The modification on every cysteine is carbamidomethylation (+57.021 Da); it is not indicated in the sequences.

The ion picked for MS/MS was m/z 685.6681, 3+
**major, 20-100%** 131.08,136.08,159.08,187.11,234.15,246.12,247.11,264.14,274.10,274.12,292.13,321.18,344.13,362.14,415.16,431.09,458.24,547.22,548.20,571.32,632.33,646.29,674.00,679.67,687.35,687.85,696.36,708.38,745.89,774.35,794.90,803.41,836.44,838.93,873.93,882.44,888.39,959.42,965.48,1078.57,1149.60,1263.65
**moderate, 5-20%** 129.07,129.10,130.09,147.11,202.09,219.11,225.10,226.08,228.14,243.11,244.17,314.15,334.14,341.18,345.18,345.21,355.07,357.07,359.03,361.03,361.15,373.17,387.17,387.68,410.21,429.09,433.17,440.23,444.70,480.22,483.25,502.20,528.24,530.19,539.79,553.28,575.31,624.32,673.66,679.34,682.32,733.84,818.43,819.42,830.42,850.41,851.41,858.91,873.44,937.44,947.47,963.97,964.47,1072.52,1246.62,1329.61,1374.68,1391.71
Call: QYSADVQNALEQHLHSSK
ID confidence: very strong, 99%
Mods: none
Chemical formula: C87H135N27O31
Monoisotopic mass: 2053.9817 Da
Precursor mass error: +0.4 ppm
Matched intensity: 76%
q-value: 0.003
Source protein: Histone-lysine N-methyltransferase SETD5 (SETD5, Q9C0A6)
Residues: 224-241
Organism: Homo sapiens
Termini: one end was not made by the enzyme
Residues whose order the peaks leave open: none
Labelled peaks: 129.10 y1-H2O | 130.09 y1-NH3 | 131.08 int SA-CO | 136.08 Imm-Y | 147.11 y1 | 159.08 int SA | 225.10 int HS | 228.14 int VQ | 234.15 y2 | 243.11 int QN | 264.14 a2 | 274.10 int SAD | 274.12 b2-H2O | 292.13 b2 | 314.15 int QNA | 321.18 y3 | 361.15 b3-H2O | 362.14 b3-NH3 | 373.17 int SADV | 410.21 y7-NH3(2+) | 433.17 b4-NH3 | 440.23 y4-H2O | 458.24 y4 | 483.25 y8(2+) | 539.79 y9(2+) | 547.22 b5-H2O | 548.20 b5-NH3 | 571.32 y5 | 575.31 y10(2+) | 632.33 y11(2+) | 646.29 b6-H2O | 679.67 precursor-H2O(3+) | 687.35 y12-H2O(2+) | 687.85 y12-NH3(2+) | 696.36 y12(2+) | 708.38 y6 | 733.84 b13-H2O(2+) | 745.89 y13(2+) | 774.35 b7-H2O | 794.90 y14-NH3(2+) | 803.41 y14(2+) | 818.43 y7-H2O | 819.42 y7-NH3 | 830.42 y15-NH3(2+) | 836.44 y7 | 838.93 y15(2+) | 858.91 b15-H2O(2+) | 873.44 y16-H2O(2+) | 873.93 y16-NH3(2+) | 882.44 y16(2+) | 888.39 b8-H2O | 947.47 y8-H2O | 959.42 b9-H2O | 963.97 y17(2+) | 964.47 y17(2+) M+1 | 965.48 y8 | 1072.52 b10-H2O | 1078.57 y9 | 1149.60 y10 | 1246.62 y11-NH3 | 1263.65 y11 | 1329.61 b12-H2O | 1374.68 y12-NH3 | 1391.71 y12

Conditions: The sample material stems from Homo sapiens. The study asks how SETD5 drives stemness of colorectal cancer cells and whether it mediates OGT-catalyzed O-GlcNAcylation of RNA polymerase II. For mass spectrometry, Flag-tagged SETD5 was expressed in HEK293T cells together with OGT under OGA inhibitor (Thiamet-G) treatment, immunoprecipitated, and gel-digested to map its O-GlcNAcylation sites. Sample conditions: strain: HEK293T; material: cells, anti-FLAG immunoprecipitate (SETD5 gel band); genotype: Flag-SETD5 and OGT overexpression; treatment: Thiamet-G (OGA inhibitor); extract: anti-FLAG immunoprecipitation, in-gel tryptic digest. Proteins were digested with trypsin. Which instrument and fragmentation? Orbitrap Fusion Lumos and HCD.